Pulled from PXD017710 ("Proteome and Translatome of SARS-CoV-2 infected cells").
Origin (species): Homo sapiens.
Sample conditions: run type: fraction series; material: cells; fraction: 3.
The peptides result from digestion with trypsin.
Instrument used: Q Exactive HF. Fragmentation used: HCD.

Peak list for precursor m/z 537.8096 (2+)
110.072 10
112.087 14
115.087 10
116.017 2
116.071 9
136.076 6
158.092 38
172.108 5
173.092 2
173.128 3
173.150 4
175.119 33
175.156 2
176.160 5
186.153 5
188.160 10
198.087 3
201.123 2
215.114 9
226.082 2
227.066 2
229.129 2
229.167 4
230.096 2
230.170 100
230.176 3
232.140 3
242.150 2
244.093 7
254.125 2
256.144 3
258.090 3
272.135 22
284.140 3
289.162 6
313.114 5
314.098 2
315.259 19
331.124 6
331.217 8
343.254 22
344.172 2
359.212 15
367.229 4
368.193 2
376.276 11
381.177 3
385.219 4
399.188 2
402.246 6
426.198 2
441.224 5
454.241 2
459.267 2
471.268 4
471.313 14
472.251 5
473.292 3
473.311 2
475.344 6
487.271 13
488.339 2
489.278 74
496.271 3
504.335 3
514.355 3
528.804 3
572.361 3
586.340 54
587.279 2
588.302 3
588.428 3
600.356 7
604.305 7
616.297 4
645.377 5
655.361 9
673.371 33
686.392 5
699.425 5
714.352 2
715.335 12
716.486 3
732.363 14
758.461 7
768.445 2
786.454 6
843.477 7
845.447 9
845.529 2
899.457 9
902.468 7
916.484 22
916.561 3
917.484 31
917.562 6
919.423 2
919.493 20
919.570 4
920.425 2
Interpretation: (tmt)-IQDSLGGR
Certainty: favoured, 65%
Competing matches: (tmt)-LQDSLGGR [outside chance, 35%]
Precursor neutral mass: 1073.605 Da
Explained peaks under the best match: {"imm R-NH3": 112.087, "y1-NH3": 158.092, "internal SL-CO": 173.128, "y1": 175.119, "internal SL": 201.123, "y2-NH3": 215.114, "whole tag": 230.170, "y2": 232.140, "internal QD": 244.093, "y3-NH3": 272.135, "y3": 289.162, "internal QDS-H2O": 313.114, "a1": 315.259, "internal QDS": 331.124, "b1": 343.254, "y4-NH3": 385.219, "y4": 402.246, "y5-H2O": 471.268, "b2": 471.313, "y5-NH3": 472.251, "y5": 489.278, "precursor-H2O²⁺": 528.804, "b3": 586.340, "y6-NH3": 587.279, "y6": 604.305, "a4": 645.377, "b4-H2O": 655.361, "b4": 673.371, "y7-H2O": 714.352, "y7-NH3": 715.335, "y7": 732.363, "a5": 758.461, "b5-H2O": 768.445, "b5": 786.454, "b6": 843.477}